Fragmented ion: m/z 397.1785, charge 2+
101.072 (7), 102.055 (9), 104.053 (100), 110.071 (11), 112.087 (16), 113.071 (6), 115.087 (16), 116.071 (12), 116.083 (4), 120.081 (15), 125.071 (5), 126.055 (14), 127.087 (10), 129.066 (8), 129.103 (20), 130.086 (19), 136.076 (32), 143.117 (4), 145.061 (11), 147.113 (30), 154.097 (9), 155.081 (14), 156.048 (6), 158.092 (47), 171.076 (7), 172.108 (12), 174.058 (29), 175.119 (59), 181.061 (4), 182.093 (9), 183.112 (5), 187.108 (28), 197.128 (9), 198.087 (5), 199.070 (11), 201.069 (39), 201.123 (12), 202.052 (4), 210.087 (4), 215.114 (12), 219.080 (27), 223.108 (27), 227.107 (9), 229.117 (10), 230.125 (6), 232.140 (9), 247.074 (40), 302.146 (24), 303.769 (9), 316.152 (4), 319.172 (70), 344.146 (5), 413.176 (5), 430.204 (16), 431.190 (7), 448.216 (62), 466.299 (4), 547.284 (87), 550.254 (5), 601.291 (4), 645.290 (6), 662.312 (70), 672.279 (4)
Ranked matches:
1. MDVESGR (secure)
PTMs: none; Calculated mass: 792.3436 Da; Precursor mass error: -1.5 ppm; Explained intensity: 59%; Cleavages seen: 6 of 6; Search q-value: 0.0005; From protein: Bent, isoform F (bt, D1YSG0); Precursor neutral mass: 792.342 Da; Order not fixed by the main ion series: none
Annotation: y1 (175.119) | y2 (232.140) | y3 (319.172) | y4 (448.216) | y5 (547.284) | y6 (662.312) | b2 (247.074) | y1-NH3 (158.092) | y2-NH3 (215.114) | y3-NH3 (302.146) | y4-H2O (430.204) | y4-NH3 (431.190) | y6-NH3 (645.290) | a2 (219.080) | int SG (145.061) | int VE-CO (201.123) | int VE (229.117) | int VES (316.152) | int DVE (344.146) | E immonium (102.055) | M immonium (104.053) | R-NH3 immonium (112.087)

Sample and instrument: Species of origin: Drosophila melanogaster. Digestion enzyme: trypsin. Measured on Q Exactive (HCD).